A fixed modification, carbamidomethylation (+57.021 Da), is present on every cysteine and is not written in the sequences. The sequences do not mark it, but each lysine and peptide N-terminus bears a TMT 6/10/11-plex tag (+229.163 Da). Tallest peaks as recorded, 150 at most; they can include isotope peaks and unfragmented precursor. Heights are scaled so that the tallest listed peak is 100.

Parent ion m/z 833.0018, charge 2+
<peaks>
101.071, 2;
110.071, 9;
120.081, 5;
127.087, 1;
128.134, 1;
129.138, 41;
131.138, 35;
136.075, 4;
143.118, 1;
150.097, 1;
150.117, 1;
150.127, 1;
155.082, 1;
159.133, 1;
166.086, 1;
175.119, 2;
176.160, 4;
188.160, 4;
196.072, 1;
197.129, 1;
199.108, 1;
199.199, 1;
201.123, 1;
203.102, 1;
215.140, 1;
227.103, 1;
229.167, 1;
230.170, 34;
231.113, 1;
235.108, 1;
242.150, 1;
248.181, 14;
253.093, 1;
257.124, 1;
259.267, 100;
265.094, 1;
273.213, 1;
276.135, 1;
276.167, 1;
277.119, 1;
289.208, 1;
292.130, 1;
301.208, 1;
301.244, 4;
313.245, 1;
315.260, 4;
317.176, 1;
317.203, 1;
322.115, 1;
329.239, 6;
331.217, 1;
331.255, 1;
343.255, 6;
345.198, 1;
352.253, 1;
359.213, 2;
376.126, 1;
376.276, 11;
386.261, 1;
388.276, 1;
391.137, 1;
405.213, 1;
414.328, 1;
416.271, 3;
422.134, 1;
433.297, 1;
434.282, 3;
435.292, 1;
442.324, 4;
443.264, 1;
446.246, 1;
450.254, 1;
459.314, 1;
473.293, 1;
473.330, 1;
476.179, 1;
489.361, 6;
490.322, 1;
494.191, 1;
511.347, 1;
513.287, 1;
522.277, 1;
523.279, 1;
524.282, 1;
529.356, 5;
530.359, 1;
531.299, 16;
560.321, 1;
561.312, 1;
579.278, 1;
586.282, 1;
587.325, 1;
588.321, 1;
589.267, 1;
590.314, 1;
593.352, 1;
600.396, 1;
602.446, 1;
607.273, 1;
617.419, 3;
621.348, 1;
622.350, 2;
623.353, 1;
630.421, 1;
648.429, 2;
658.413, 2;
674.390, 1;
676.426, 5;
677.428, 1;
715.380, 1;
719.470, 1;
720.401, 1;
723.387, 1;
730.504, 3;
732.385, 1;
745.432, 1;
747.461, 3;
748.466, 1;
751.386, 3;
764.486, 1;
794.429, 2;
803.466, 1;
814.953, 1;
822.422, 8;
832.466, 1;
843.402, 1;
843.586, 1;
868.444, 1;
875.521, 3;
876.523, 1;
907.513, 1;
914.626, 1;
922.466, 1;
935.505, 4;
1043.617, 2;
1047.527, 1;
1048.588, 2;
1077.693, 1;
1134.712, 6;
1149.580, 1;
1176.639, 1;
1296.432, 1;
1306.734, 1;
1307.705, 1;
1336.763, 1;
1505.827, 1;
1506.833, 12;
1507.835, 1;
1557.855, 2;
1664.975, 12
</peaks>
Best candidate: VSN(+0.98)GYAIIQLK - 99%
Modifications: deamidation on N3; Backbone bonds with an ion: 10 of 10; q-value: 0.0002; From protein: Putative peptidyl-prolyl cis-trans isomerase YacD (yacD, P37566); Order not shown by the fragments: none
What each peak is: 101.071 is Imm-Q | 128.134 is reporter ion | 129.138 is reporter ion | 131.138 is reporter ion | 136.075 is Imm-Y | 230.170 is whole tag | 292.130 is internal GYA | 301.244 is a1 | 329.239 is b1 | 376.276 is y1 | 388.276 is a2 | 405.213 is internal GYAI | 416.271 is b2 | 489.361 is y2 | 513.287 is b3-H2O | 531.299 is b3 | 560.321 is a4 | 588.321 is b4 | 600.396 is y3-NH3 | 617.419 is y3 | 723.387 is a5 | 730.504 is y4 | 751.386 is b5 | 794.429 is a6 | 822.422 is b6 | 843.586 is y5 | 907.513 is a7 | 914.626 is y6 | 935.505 is b7 | 1048.588 is b8 | 1077.693 is y7 | 1134.712 is y8 | 1176.639 is b9 | 1336.763 is y10

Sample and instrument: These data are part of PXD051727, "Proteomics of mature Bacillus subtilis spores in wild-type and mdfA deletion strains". Sample species: Bacillus subtilis PY79. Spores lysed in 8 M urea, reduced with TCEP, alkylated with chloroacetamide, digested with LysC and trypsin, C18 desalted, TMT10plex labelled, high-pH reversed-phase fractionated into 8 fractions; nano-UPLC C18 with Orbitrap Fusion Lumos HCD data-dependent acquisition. Sample conditions: strain: PY79; material: mature spores; extract: high pH reversed-phase peptide fraction; fraction: 5. Proteolytic enzyme: trypsin.